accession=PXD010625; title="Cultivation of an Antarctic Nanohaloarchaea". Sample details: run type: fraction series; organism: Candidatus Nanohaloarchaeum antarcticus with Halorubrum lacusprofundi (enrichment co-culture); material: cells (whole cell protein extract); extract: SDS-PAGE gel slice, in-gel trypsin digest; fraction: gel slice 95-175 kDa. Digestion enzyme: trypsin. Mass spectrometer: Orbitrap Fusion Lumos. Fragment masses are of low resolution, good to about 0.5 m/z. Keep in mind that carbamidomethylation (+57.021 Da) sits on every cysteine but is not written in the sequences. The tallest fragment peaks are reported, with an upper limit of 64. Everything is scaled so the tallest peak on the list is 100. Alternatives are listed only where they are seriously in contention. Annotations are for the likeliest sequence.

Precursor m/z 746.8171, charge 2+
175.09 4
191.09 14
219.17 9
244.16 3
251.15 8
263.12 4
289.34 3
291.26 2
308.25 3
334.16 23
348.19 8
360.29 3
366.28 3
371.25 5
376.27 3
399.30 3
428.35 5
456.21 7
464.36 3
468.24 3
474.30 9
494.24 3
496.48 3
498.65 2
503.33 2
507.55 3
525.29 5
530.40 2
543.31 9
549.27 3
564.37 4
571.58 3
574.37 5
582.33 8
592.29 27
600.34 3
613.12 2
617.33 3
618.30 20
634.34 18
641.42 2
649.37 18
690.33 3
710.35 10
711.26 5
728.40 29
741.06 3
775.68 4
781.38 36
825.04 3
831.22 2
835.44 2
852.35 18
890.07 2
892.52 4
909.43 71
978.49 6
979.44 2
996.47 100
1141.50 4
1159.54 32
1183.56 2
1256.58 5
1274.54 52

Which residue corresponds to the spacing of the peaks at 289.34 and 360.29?
The spacing of 70.95 matches alanine (A), whose residue mass is 71.04.

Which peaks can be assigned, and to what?
- 175.09: y1
- 289.34: y2
- 360.29: y3
- 474.30: y4
- 634.34: y5
- 781.38: y6
- 852.35: y7
- 909.43: y8
- 996.47: y9
- 1159.54: y10
- 1274.54: y11
- 219.17: b2
- 334.16: b3
- 641.42: b6
- 456.21: y4-H2O
- 617.33: y5-NH3
- 835.44: y7-NH3
- 978.49: y9-H2O
- 1141.50: y10-H2O
- 1256.58: y11-H2O
- 191.09: a2

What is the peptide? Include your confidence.
AFDYSGAFCNANR (99%)

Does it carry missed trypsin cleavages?
No missed sites.

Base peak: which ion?
m/z 996.47 represents y9, namely the last 9 residues (SGAFCNANR), charge 1+.

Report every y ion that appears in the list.
y1, y2, y3, y4, y5, y6, y7, y8, y9, y10 and y11.

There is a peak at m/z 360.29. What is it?
The ion y3 accounts for m/z 360.29: the last 3 residues (ANR), charge 1+.